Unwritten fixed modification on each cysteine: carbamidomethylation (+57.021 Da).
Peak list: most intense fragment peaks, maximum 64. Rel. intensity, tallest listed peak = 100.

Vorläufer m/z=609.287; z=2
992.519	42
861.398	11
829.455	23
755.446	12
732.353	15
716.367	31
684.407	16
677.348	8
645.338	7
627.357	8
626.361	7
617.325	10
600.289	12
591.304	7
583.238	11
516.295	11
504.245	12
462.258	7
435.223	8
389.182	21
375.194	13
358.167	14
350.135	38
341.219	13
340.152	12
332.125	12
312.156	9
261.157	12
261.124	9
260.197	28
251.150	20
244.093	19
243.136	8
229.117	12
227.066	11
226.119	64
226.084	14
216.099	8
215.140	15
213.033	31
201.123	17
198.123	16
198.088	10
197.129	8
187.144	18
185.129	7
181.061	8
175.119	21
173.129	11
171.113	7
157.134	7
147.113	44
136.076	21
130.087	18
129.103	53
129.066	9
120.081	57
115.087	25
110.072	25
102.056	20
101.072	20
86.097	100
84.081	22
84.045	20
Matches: {"QDLEDLENNK": 0.99}
Theoretical neutral mass: 1216.5572 Da
Share of listed intensity explained: 38%
Cleavages seen: 8 of 9
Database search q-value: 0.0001
Source protein: Nuclear cap-binding protein subunit 1 (ncbp-1, O01763)
Position in protein: 689-698
Order taken from the database: Q1-D2
Assignments:
imm(L/I): 86.097
y1-H2O: 129.103
y1: 147.113
imm(K-NH3): 84.081
imm(E-H2O): 84.045
a1: 101.072
imm(E): 102.056
b2: 244.093
y1-NH3: 130.087
y6: 732.353
b2-H2O: 226.084
y3: 375.194
y2: 261.157
y4: 504.245
b3-NH3: 340.152
precursor-H2O++: 600.289
b5-H2O: 583.238
y7: 861.398
b2-NH3: 227.066
y5: 617.325
a2: 216.099

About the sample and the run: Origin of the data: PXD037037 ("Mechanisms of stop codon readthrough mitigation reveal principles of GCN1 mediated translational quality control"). Species in the dataset: Caenorhabditis elegans and Homo sapiens. The digestion used trypsin. Precursors were fragmented using HCD; instrument: Q Exactive HF.